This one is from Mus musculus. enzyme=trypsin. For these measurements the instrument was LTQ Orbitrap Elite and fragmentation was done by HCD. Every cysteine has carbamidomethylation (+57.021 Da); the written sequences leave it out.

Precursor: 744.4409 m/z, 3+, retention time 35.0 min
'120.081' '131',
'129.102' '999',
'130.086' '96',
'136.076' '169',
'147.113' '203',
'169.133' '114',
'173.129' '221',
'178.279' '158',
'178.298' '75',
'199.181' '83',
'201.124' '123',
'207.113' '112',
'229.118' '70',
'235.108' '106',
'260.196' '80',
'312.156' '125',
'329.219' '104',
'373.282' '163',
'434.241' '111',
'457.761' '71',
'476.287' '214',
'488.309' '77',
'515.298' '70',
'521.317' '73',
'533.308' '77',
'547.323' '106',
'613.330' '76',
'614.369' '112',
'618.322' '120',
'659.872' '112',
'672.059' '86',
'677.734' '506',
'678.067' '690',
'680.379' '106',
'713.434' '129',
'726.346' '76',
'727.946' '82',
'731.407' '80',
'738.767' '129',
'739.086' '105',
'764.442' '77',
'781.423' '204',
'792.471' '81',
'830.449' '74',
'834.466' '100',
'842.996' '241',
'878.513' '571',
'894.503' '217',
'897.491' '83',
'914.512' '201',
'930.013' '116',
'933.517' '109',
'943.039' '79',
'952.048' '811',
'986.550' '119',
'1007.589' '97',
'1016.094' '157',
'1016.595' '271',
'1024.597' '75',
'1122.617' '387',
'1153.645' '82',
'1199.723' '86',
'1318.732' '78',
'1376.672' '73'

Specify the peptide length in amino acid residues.
Its length is 20 residues.

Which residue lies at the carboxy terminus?
Lysine, K.

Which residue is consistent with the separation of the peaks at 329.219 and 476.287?
The gap amounts to 147.068; the matching residue is phenylalanine (F) at residue mass 147.068.

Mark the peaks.
147.113 -> y1; 260.196 -> y2; 373.282 -> y3; 488.309 -> y4; 1199.723 -> y10; 727.946 -> y13^2+; 792.471 -> y14^2+; 842.996 -> y15^2+; 878.513 -> y16^2+; 952.048 -> y17^2+; 1016.094 -> y18^2+; 677.734 -> y18^3+; 201.124 -> b2; 329.219 -> b3; 476.287 -> b4; 547.323 -> b5; 930.013 -> b17^2+; 986.550 -> b18^2+; 129.102 -> y1-H2O; 130.086 -> y1-NH3; 943.039 -> y17-H2O^2+; 1007.589 -> y18-NH3^2+; 173.129 -> a2; 738.767 -> precursor-NH3^3+; 120.081 -> imm. F; 678.067 -> y18^3+ isotope; 1016.595 -> y18^2+ isotope

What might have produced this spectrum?
SLKFATEAAITILRIDDLIK (99%)
Another precursor seems to contribute: CKIIVVSNPVDILTFVTWK, 3+, precursor 744.76. Ions: 434.241 -> y3; 515.298 -> b4; 533.308 -> y4; 614.369 -> b5; 680.379 -> y5; 713.434 -> b6; 781.423 -> y6; 894.503 -> y7; 914.512 -> b8; 1122.617 -> y9; 1318.732 -> y11